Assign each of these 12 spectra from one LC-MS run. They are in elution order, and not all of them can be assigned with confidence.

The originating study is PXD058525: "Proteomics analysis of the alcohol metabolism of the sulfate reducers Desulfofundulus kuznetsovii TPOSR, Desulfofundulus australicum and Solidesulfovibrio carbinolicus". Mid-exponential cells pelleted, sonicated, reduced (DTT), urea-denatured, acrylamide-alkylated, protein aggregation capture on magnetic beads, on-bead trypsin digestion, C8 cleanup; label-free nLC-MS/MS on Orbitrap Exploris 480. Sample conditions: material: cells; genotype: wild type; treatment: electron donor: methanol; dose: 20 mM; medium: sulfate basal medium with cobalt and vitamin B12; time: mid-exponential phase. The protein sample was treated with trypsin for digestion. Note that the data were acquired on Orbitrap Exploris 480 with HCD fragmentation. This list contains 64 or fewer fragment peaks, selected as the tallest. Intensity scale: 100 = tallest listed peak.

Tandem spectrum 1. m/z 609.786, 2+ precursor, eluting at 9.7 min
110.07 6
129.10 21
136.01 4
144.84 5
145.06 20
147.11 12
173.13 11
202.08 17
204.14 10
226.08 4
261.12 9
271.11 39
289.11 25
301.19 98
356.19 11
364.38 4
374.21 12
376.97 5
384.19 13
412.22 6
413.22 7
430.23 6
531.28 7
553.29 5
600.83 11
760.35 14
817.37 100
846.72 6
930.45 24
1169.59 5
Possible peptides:
#1 SGGSIGNN[Deamidated]TEPGK, probability 0.55
#2 SGGSIGN[Deamidated]NTEPGK, probability 0.40
Localization is not certain.
Ion assignments for the leading candidate:
129.10: y1-H2O
145.06: b2
147.11: y1
202.08: b3
204.14: y2
261.12: a4
271.11: b4-H2O
289.11: b4
301.19: y3
384.19: b5-H2O
412.22: y4-H2O
430.23: y4
531.28: y5
760.35: y7
817.37: y8
930.45: y9

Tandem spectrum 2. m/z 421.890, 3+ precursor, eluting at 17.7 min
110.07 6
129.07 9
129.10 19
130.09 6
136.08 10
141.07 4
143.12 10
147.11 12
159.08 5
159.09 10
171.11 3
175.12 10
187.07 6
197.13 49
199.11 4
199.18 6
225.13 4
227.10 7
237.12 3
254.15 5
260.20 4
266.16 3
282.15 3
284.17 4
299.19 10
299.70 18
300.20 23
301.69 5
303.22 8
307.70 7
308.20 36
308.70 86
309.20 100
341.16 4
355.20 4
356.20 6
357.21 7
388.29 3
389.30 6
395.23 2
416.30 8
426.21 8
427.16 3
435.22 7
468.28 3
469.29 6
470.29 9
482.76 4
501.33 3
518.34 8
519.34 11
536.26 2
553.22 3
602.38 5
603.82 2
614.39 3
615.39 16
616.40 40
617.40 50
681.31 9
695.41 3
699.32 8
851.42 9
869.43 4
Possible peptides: no confident match

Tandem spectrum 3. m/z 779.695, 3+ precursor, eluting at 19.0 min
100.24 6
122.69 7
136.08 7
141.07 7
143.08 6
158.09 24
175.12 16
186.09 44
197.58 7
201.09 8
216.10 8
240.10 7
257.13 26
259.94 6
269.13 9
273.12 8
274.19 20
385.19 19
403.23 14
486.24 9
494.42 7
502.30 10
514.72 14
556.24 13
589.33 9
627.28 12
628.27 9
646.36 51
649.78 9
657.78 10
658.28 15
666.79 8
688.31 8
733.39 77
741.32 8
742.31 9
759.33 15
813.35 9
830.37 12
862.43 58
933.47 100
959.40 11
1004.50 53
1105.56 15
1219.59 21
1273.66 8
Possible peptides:
#1 NAAQTSDAAESANTAAESGSVEVR via the M+1 peak, probability 0.98
Ion assignments:
143.08: int. AA
158.09: a2
175.12: y1
186.09: b2
201.09: int. AE
216.10: int. NT
240.10: b3-NH3
257.13: b3
273.12: int. SAN
274.19: y2
385.19: b4
403.23: y3
486.24: b5
502.30: y4
556.24: b6-NH3
589.33: y5
646.36: y6
733.39: y7
741.32: b8-H2O
742.31: b8-NH3
759.33: b8
813.35: b9-NH3
830.37: b9
862.43: y8
933.47: y9
959.40: b10
1004.50: y10
1105.56: y11
1219.59: y12

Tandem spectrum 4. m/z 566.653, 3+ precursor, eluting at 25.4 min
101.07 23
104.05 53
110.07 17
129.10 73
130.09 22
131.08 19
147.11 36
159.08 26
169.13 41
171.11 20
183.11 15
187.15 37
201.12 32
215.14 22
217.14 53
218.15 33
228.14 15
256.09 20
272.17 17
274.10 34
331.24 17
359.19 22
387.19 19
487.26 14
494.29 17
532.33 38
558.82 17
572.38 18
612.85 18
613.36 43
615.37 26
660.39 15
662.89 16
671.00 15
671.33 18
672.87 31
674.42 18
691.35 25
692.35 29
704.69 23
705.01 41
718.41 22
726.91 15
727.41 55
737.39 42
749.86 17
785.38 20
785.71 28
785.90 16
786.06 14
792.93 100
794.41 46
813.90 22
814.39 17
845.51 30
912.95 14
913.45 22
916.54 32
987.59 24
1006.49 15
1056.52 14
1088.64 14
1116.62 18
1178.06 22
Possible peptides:
#1 IMEVHGDKITIEIAK via the M+1 peak, probability 0.90
Ion assignments:
104.05: immonium M
110.07: immonium H
129.10: y1-H2O
130.09: y1-NH3
147.11: y1
201.12: y2-NH3
217.14: a2
218.15: y2
331.24: y3
612.85: y11++
613.36: y11++ iso1
674.42: y6
718.41: y13-NH3++
726.91: y13++
727.41: y13++ iso1

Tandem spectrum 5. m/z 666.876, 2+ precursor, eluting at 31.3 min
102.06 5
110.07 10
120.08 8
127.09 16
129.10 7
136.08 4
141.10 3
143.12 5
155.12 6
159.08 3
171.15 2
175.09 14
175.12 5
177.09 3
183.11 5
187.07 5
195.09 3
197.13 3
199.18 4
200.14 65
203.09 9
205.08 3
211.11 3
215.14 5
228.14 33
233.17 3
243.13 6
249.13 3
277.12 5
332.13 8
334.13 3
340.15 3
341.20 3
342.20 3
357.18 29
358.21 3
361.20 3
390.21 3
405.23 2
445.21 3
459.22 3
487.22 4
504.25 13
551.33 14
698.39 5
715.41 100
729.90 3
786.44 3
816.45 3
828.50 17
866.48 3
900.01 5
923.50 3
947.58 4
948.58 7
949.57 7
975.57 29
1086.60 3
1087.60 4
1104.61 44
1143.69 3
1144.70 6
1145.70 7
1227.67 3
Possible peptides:
#1 NIEFIPQTTLR via the M+1 peak, probability 0.99
Ion assignments:
102.06: immonium E
120.08: immonium F
175.12: y1
197.13: int. TL-H2O
200.14: a2
211.11: b2-NH3
215.14: int. TL
228.14: b2
243.13: int. IE
249.13: int. EF-CO
277.12: int. EF
340.15: b3-NH3
357.18: b3
358.21: int. FIP
390.21: int. IEF
487.22: b4-NH3
504.25: b4
698.39: y6-NH3
715.41: y6
828.50: y7
975.57: y8
1086.60: y9-H2O
1087.60: y9-H2O iso1
1104.61: y9

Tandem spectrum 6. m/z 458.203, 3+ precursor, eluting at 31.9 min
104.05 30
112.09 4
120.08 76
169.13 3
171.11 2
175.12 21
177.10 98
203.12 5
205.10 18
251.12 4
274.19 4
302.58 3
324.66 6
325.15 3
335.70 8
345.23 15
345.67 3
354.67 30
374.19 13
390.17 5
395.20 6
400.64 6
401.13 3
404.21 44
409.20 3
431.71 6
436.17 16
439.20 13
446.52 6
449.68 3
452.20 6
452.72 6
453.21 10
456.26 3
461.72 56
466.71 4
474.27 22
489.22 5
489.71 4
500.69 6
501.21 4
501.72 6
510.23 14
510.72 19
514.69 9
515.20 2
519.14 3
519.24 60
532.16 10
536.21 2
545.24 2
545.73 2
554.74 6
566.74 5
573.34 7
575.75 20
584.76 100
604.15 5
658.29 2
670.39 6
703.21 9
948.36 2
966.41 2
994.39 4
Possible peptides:
#1 GFMDDVPVEAVR plus a calcium ion in place of two protons (+37.947 Da), site not determined, probability 0.90
Ion assignments:
104.05: immonium M
112.09: immonium R-NH3
120.08: immonium F
171.11: int. AV
175.12: y1
177.10: a2
205.10: b2
274.19: y2
335.70: y6++
345.23: y3
390.17: y10+++
439.20: y11+++
452.20: precursor-H2O+++
452.72: y8-H2O++
453.21: y8-NH3++
456.26: y4-H2O
461.72: y8++
474.27: y4
510.23: y9-H2O++
510.72: y9-NH3++
519.24: y9++
573.34: y5
575.75: y10-H2O++
584.76: y10++
604.15: b5
658.29: y11++
670.39: y6
703.21: b6

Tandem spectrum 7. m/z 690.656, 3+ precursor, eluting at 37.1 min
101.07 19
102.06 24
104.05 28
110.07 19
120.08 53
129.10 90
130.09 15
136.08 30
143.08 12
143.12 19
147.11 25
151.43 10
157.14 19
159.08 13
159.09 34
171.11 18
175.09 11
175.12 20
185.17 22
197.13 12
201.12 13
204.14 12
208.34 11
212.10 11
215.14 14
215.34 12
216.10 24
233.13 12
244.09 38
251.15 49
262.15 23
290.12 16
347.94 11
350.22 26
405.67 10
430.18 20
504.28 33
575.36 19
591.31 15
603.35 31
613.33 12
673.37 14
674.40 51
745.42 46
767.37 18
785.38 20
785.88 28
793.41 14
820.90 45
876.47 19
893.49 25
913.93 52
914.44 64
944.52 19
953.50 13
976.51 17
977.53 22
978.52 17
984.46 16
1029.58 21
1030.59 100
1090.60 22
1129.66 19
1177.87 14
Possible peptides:
#1 NEWANNVGGETMAAVIESR, carrying a sodium ion in place of a proton (+21.982 Da) at an undetermined site, probability 0.90
Ion assignments:
102.06: immonium E
104.05: immonium M
159.09: immonium W
175.12: y1
216.10: a2
244.09: b2
262.15: y2
430.18: b3
504.28: y4
603.35: y5
674.40: y6
745.42: y7
785.38: y15++
785.88: y15++ iso1
820.90: y16++
876.47: y8
913.93: y17++
914.44: y17++ iso1
977.53: y9

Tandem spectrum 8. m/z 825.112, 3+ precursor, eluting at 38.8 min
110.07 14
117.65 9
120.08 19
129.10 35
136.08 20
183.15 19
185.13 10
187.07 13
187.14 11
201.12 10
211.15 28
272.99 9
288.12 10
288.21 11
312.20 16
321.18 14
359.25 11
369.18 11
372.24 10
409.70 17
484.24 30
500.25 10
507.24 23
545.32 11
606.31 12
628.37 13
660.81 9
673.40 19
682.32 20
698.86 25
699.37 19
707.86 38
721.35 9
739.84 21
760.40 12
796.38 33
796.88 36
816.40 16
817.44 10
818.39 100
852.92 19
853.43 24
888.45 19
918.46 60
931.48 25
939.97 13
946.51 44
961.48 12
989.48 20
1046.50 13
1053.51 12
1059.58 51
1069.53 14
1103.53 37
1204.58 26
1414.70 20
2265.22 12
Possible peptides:
#1 ADTVKLGFNIPLTGDIPDVGESSK, probability 0.90
Ion assignments:
120.08: immonium F
129.10: y1-H2O
183.15: int. IP-CO
187.07: b2
201.12: int. TV
211.15: int. IP
288.12: b3
321.18: y3
369.18: b4-H2O
409.70: y8++
484.24: int. PLTGD
507.24: y5
606.31: y6
628.37: b6
698.86: y14-H2O++
707.86: y14++
721.35: y7
818.39: y8
931.48: y9
946.51: b9
1046.50: y10
1059.58: b10
1103.53: y11
1204.58: y12
1414.70: y14

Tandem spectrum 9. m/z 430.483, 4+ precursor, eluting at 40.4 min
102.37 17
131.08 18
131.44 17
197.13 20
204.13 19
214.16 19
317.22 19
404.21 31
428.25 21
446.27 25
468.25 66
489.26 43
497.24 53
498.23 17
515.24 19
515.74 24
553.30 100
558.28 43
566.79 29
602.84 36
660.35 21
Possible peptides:
#1 QLSADVGIPAGLIELGK with a calcium ion in place of two protons (+37.947 Da) (unlocalised), probability 0.40
Ion assignments:
204.13: y2
214.16: a2
317.22: y3
468.25: y9++
497.24: b5-H2O
515.24: b5
553.30: y11++
602.84: y12++
660.35: y13++

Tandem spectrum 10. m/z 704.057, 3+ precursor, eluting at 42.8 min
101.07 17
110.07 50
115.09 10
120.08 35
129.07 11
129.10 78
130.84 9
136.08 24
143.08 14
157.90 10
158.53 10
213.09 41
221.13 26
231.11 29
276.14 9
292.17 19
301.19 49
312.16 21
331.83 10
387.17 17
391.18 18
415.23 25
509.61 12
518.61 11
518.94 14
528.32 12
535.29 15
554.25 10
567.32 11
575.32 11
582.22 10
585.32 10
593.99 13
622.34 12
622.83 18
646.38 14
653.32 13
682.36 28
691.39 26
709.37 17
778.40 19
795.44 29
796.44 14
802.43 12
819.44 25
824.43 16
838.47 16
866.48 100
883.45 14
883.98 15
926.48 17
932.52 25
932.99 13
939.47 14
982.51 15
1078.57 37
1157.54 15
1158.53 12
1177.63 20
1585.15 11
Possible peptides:
#1 ALRPEDLAPDVLQYLNPGK via the M+1 peak, probability 0.99
Ion assignments:
101.07: immonium Q
129.10: y1-H2O
136.08: immonium Y
301.19: y3
312.16: int. PDV
415.23: y4
528.32: y5
567.32: b5
622.34: y11++
622.83: y11++ iso1
682.36: b6
691.39: y6
778.40: b7-NH3
795.44: b7
802.43: y7-NH3
819.44: y7
866.48: b8
932.52: y8
1078.57: b10
1177.63: b11

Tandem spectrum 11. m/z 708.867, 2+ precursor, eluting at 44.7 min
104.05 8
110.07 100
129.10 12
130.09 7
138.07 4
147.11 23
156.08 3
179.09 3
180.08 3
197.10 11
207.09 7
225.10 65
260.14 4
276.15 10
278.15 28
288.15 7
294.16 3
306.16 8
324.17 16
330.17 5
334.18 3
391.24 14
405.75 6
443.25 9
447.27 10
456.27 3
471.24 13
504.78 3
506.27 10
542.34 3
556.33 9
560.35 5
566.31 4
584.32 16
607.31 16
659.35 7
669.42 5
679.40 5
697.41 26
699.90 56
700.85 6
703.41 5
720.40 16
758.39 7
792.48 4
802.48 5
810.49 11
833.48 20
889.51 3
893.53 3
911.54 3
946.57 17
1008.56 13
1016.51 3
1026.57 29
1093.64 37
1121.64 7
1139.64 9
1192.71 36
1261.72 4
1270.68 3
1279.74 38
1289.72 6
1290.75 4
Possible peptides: no confident match

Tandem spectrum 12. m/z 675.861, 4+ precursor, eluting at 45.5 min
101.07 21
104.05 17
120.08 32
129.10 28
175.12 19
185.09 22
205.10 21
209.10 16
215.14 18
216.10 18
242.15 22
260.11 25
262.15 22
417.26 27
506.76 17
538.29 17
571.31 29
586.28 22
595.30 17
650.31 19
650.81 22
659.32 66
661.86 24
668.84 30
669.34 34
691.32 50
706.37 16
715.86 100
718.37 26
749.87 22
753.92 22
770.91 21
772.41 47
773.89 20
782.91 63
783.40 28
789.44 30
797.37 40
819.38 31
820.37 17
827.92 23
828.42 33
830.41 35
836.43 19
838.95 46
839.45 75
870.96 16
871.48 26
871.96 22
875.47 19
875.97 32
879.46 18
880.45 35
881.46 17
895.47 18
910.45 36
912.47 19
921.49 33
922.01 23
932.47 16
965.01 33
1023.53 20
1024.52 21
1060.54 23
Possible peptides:
#1 AHPDVYNILLQVFDDGRLTDGKGR via the M+1 peak, probability 0.90
Ion assignments:
101.07: immonium Q
120.08: immonium F
175.12: y1
209.10: b2
417.26: y4
595.30: y11++
668.84: y12++
718.37: y13++
773.89: y14-NH3++
797.37: b7
838.95: y15++
839.45: y15++ iso1
910.45: b8
1023.53: b9